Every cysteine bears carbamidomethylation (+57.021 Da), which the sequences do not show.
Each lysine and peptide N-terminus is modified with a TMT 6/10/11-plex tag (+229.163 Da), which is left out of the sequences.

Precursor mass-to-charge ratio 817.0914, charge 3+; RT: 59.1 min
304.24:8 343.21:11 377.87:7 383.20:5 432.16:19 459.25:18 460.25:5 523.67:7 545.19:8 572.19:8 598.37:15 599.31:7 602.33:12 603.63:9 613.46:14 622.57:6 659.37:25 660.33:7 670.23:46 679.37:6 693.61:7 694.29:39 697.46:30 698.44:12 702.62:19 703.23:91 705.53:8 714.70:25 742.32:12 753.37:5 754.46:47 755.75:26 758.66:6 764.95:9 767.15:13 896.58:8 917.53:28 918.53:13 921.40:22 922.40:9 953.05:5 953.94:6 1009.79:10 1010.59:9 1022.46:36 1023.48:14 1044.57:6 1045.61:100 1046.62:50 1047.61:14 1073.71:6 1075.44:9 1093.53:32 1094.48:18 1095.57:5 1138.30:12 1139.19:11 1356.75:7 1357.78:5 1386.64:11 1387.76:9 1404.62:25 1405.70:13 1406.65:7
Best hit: IPSAVGYQPTLATDM(ox)GGLQER
Confidence: very high
Elemental formula: C103[13C]4H174N27[15N]O35S | Calculated monoisotopic mass: 2448.2522 Da | Precursor mass error: +0.1 ppm | Intensity explained: 80% | Bond coverage: 16 of 20 | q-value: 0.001 | Protein match: ATP synthase subunit beta (PECAL_5P13680, A0A8J2STP4) | Precursor neutral mass: 2448.252 Da | Order not fixed by the main ion series: P2-A4, P9-T10, D14-M15
Fragment assignments:
304.24 8 y2
343.21 11 b1
377.87 7 b6^2+
383.20 5 n/a
432.16 19 y3
459.25 18 b7^2+
460.25 5 n/a
523.67 7 n/a
545.19 8 y4
572.19 8 n/a
598.37 15 b4
599.31 7 b4 M+1
602.33 12 y5
603.63 9 y11^2+
613.46 14 b10-H2O^2+
622.57 6 b10^2+
659.37 25 y6
660.33 7 y6 M+1
670.23 46 b11-H2O^2+
679.37 6 n/a
693.61 7 n/a
694.29 39 n/a
697.46 30 b5
698.44 12 b5 M+1
702.62 19 n/a
703.23 91 y13^2+
705.53 8 b12-H2O^2+
714.70 25 b12^2+
742.32 12 n/a
753.37 5 n/a
754.46 47 b6
755.75 26 n/a
758.66 6 n/a
764.95 9 b13^2+
767.15 13 y14^2+
896.58 8 n/a
917.53 28 b7
918.53 13 b7 M+1
921.40 22 y8
922.40 9 y8 M+1
953.05 5 n/a
953.94 6 n/a
1009.79 10 b18^2+
1010.59 9 n/a
1022.46 36 y9
1023.48 14 y9 M+1
1044.57 6 n/a
1045.61 100 b8
1046.62 50 b8 M+1
1047.61 14 n/a
1073.71 6 b19^2+
1075.44 9 y10-H2O
1093.53 32 y10
1094.48 18 y10 M+1
1095.57 5 n/a
1138.30 12 b20^2+
1139.19 11 n/a
1356.75 7 b11
1357.78 5 b11 M+1
1386.64 11 y13-H2O
1387.76 9 y13-H2O M+1
1404.62 25 y13
1405.70 13 y13 M+1
1406.65 7 n/a

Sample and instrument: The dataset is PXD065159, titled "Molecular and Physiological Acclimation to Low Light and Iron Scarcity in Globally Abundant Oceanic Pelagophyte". The sample material stems from Pelagomonas calceolata. The sample: strain: CCMP1756; material: cells; medium: Aquil synthetic seawater; mixed conditions: iron replete, deplete and resupply at high and low light, day and night, plus pooled reference; fraction: 10. Proteins were cut into peptides with trypsin. The instrument was LTQ Orbitrap Velos, and the fragmentation method was CID. Low-resolution MS/MS; allow 0.5 m/z on fragment masses.